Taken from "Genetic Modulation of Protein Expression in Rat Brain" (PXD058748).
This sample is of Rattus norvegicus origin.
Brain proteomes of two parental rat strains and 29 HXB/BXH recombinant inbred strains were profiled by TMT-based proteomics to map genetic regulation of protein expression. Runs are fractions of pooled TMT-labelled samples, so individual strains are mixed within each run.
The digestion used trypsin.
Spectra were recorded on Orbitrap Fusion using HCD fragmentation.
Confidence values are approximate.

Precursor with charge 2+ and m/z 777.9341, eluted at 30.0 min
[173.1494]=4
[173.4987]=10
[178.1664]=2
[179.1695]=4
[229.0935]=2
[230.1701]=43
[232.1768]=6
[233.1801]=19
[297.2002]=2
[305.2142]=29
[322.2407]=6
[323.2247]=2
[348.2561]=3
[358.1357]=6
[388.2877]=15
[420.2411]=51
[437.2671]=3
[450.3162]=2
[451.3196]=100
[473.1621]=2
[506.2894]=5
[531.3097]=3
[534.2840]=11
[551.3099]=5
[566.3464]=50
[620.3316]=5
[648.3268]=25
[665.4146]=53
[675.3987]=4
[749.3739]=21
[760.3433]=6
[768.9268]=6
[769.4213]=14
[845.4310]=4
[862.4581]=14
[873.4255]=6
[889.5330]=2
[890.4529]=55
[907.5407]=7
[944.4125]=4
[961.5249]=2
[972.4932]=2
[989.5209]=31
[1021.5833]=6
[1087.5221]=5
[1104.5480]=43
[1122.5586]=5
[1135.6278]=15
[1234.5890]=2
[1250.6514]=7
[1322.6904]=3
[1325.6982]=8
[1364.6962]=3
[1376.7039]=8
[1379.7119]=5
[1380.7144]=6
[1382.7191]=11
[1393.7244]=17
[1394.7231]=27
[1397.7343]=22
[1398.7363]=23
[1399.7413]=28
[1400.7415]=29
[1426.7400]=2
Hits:
  [TMTpro]-DNNEIVDK[TMTpro] [99%]
Modifications: a TMTpro tag on the N-terminus and a TMTpro tag on K8 | Formula: C54[13C]14H113N13[15N]4O23 | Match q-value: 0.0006 | Source protein: Active breakpoint cluster region-related protein (Abr, A0A0G2JTR4) | Protein's organism: Rattus norvegicus | Measured neutral mass: 1553.854 Da | Stretches of unproven order: E4-I5
Peak assignments: y1 at 451.32; y2 at 566.35; y3 at 665.41; y5 at 907.54; y6 at 1021.58; y7 at 1135.63; b1 at 420.24; b2 at 534.28; b3 at 648.33; b5 at 890.45; b6 at 989.52; b7 at 1104.55; y5-H2O at 889.53; b4-NH3 at 760.34; b5-NH3 at 873.43; b6-NH3 at 972.49; b7-NH3 at 1087.52; a2 at 506.29; a3 at 620.33; a5 at 862.46; a6 at 961.52; parent-H2O++ at 768.93; parent-NH3++ at 769.42; int(NN) at 229.09; int(NNE) at 358.14; cleaved tag at 305.21